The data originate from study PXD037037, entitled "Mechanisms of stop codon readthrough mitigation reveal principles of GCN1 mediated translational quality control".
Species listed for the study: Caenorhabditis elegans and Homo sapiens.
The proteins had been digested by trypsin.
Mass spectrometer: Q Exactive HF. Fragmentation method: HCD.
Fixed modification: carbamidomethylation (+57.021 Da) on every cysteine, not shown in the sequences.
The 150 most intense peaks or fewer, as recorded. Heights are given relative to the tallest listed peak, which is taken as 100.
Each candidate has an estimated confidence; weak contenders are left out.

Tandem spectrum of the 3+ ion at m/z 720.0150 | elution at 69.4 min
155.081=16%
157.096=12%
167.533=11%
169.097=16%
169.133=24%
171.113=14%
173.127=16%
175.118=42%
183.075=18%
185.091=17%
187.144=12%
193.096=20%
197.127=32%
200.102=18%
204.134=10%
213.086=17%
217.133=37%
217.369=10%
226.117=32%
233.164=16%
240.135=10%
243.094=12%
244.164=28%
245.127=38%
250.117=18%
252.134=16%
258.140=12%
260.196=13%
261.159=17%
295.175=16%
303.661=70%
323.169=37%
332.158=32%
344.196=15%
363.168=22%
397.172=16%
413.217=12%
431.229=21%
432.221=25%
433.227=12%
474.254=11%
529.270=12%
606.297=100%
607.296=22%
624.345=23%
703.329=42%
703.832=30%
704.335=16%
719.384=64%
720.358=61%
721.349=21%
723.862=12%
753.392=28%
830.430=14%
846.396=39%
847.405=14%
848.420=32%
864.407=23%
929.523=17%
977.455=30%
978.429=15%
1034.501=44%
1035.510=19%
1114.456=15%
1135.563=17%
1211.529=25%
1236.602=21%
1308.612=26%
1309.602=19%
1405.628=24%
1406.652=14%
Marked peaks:
* 175.118 = y1
* 432.221 = y3
* 846.396 = y7
* 1211.529 = y10
* 1308.612 = y11
* 1405.628 = y12
* 703.329 = y12++
* 864.407 = y16++
* 197.127 = b2
* 344.196 = b3
* 431.229 = b4
* 753.392 = b8
* 413.217 = b4-H2O
* 169.133 = a2
* 226.117 = internal-GPA
* 252.134 = internal-PGP
* 323.169 = internal-PGPA
* 332.158 = internal-PFS
* 433.227 = y3 13C
* 703.832 = y12++ 13C
* 704.335 = y12++ 13C2
* 847.405 = y7 13C
ID: VPFSPGPAPPPHMGELDQER (90%)
Calculated monoisotopic mass: 2157.0313 Da
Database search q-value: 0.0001
From protein: GRB10-interacting GYF protein 2 (GIGYF2, Q6Y7W6)
Protein positions: 590-609
Species: Homo sapiens
Observed mass: 2157.023 Da